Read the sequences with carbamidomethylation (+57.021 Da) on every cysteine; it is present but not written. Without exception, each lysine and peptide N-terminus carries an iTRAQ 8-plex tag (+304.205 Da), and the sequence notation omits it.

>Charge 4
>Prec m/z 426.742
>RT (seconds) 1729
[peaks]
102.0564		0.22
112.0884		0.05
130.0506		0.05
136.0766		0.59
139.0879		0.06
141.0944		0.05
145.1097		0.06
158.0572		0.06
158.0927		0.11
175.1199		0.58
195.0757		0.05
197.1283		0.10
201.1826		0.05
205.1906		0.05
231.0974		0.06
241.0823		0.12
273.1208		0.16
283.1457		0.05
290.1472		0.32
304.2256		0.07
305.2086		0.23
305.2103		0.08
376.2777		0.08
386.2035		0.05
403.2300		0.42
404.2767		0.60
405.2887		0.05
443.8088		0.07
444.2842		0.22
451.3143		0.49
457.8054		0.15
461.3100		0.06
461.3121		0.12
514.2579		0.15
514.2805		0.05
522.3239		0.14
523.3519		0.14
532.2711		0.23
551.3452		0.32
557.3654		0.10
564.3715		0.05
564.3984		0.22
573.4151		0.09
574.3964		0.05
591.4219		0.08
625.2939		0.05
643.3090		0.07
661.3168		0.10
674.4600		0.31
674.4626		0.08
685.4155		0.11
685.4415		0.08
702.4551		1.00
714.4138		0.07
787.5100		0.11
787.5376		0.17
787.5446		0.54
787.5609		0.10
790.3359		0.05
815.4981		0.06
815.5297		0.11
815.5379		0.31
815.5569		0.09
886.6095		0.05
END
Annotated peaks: 175.1199 = y1 | 290.1472 = y2 | 403.2300 = y3 | 532.2711 = y4 | 661.3168 = y5 | 461.3121 = b1 | 574.3964 = b2 | 702.4551 = b3 | 815.5379 = b4 | 457.8054 = b5(2+) | 522.3239 = b6(2+) | 158.0927 = y1-NH3 | 273.1208 = y2-NH3 | 386.2035 = y3-NH3 | 514.2579 = y4-H2O | 643.3090 = y5-H2O | 557.3654 = b2-NH3 | 674.4626 = a3 | 787.5446 = a4 | 305.2103 = cleaved tag
Candidate peptides:
* RIQLVEEELDR (confidence 99%)
Modifications: only the fixed ones | Chemical formula: C66[13C]7H126N21[15N]O24 | Theoretical neutral mass: 1702.9521 Da | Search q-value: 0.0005 | Residues the ladder does not order: none

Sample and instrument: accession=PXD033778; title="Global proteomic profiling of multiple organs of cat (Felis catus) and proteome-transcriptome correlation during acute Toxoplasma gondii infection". Derived from Felis catus. Recorded for this sample: time: 7 days post-infection. Digestion of the proteins employed trypsin. The instrument in this experiment was TripleTOF 5600.